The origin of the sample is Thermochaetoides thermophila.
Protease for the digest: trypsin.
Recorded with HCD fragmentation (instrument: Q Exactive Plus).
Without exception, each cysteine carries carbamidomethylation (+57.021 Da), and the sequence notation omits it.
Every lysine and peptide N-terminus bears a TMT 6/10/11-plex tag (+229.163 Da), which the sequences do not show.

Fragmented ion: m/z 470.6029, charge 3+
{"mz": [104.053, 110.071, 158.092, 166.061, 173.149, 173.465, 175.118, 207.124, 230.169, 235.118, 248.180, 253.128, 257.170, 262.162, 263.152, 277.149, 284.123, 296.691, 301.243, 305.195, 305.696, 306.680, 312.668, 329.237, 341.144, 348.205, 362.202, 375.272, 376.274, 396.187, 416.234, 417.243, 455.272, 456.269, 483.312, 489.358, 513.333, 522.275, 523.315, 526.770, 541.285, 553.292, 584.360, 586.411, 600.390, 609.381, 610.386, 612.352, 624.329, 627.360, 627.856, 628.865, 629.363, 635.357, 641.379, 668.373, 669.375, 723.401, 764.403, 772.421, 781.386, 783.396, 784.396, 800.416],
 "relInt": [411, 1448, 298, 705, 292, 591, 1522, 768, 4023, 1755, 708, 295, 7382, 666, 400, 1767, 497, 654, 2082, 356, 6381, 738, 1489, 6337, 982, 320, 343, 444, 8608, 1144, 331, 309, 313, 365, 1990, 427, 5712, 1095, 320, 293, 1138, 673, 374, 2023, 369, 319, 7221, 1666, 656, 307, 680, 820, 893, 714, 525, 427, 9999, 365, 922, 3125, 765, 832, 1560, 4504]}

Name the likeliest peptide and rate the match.
VPGEGMPHK 99%

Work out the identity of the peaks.
669.38,b5+
376.27,y1+
257.17,y2++
610.39,y3+
305.70,y3++
329.24,b1+
513.33,y2+
800.42,b6+
230.17,whole tag
772.42,a6+
301.24,a1+
483.31,b3+
235.12,int PH
612.35,b4+
110.07,immonium H
541.29,y8++
341.14,int PGEG
207.12,int PH-CO
641.38,a5+
284.12,int PGE
104.05,immonium M
584.36,a4+
Another precursor seems to contribute: GEHAVVPIK, 3+, precursor 469.96. Ions: b2+ 416.23, y2+ 489.36, b3+ 553.29, y3+ 586.41, b4+ 624.33, b5+ 723.40